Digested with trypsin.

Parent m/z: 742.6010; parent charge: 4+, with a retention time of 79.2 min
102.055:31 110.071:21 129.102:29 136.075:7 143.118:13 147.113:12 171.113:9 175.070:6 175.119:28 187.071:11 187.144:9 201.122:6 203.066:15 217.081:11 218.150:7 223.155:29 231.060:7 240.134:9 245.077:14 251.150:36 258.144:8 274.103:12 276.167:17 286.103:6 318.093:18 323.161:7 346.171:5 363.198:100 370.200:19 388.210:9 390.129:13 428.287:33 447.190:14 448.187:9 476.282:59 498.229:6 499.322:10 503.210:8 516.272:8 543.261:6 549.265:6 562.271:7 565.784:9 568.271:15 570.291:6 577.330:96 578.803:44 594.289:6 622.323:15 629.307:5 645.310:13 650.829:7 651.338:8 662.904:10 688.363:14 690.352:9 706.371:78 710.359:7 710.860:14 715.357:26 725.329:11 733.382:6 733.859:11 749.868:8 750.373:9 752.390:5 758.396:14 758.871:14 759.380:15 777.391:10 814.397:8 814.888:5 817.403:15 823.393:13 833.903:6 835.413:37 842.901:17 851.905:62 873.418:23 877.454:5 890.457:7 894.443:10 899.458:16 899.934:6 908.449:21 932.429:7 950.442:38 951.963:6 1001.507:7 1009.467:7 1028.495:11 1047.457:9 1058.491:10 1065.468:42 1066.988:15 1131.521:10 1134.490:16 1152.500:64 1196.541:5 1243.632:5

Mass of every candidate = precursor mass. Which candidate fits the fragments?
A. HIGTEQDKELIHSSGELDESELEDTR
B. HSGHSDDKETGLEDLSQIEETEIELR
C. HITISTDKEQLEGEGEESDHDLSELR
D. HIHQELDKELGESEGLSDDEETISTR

It is D, HIHQELDKELGESEGLSDDEETISTR. The b and y ions that match come to 3 for A, 1 for B, 2 for C and 33 for D.

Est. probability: 99%
Fragment annotation: 175.12 is y1, 276.17 is y2, 363.20 is y3, 476.28 is y4, 577.33 is y5, 706.37 is y6, 835.41 is y7, 950.44 is y8, 1065.47 is y9, 1152.50 is y10, 251.15 is b2, 388.21 is b3, 516.27 is b4, 645.31 is b5, 323.16 is b5(2+), 758.40 is b6, 873.42 is b7, 1001.51 is b8, 565.78 is b9(2+), 1243.63 is b10, 622.32 is b10(2+), 650.83 is b11(2+), 715.36 is b12(2+), 758.87 is b13(2+), 823.39 is b14(2+), 549.27 is b14(3+), 851.91 is b15(2+), 568.27 is b15(3+), 908.45 is b16(2+), 951.96 is b17(2+), 1009.47 is b18(2+), 1066.99 is b19(2+), 1131.52 is b20(2+), 346.17 is y3-NH3, 688.36 is y6-H2O, 817.40 is y7-H2O, 932.43 is y8-H2O, 1047.46 is y9-H2O, 1134.49 is y10-H2O, 370.20 is b3-H2O, 749.87 is b13-H2O(2+), 814.40 is b14-H2O(2+), 814.89 is b14-NH3(2+), 842.90 is b15-H2O(2+), 899.93 is b16-NH3(2+), 223.16 is a2, 143.12 is internal LG-CO, 171.11 is internal LG, 175.07 is internal SD-CO, 187.07 is internal GE, 201.12 is internal LS, 203.07 is internal SD, 217.08 is internal ES, 231.06 is internal DD, 240.13 is internal KE-H2O, 245.08 is internal DE, 258.14 is internal KE, 274.10 is internal GES, 318.09 is internal SDD, 102.06 is imm(E), 110.07 is imm(H), 750.37 is b13-H2O(2+) iso1